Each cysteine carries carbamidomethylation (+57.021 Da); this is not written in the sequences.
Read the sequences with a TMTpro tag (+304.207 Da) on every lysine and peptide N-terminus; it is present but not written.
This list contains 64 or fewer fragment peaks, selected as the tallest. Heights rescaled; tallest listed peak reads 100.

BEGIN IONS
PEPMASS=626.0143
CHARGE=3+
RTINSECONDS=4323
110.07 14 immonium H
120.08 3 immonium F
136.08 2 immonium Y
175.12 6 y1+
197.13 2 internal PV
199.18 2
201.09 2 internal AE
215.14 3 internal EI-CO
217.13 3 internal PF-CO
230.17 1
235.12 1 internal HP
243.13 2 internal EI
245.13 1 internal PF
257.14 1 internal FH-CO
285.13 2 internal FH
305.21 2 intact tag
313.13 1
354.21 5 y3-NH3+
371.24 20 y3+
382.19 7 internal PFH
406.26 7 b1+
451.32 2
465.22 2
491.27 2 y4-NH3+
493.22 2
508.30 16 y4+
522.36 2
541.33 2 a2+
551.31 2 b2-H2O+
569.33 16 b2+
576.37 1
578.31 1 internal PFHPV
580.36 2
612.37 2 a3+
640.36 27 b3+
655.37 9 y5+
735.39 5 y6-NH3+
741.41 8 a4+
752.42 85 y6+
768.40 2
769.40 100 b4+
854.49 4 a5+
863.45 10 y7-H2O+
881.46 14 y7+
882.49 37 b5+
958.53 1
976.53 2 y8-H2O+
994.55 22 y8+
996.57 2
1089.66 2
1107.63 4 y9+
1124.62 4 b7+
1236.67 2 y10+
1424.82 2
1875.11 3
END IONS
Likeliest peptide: TYAEILEPFHPVR 0.99
PTMs: only the fixed ones; Monoisotopic mass: 1875.0215 Da; Error: -0.2 ppm; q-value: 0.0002; Measured neutral mass: 1875.021 Da; Stretches of unproven order: P11-V12

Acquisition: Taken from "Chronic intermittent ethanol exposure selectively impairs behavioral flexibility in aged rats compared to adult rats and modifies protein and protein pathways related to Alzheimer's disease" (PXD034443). The sample was obtained from Rattus norvegicus. Experimental condition: material: hippocampus; time: aged (70 weeks old at start); tmt mix: ethanol gavage and water gavage rats; fraction: 17. The proteins were cleaved with trypsin. Tandem mass spectra were obtained on Q Exactive HF.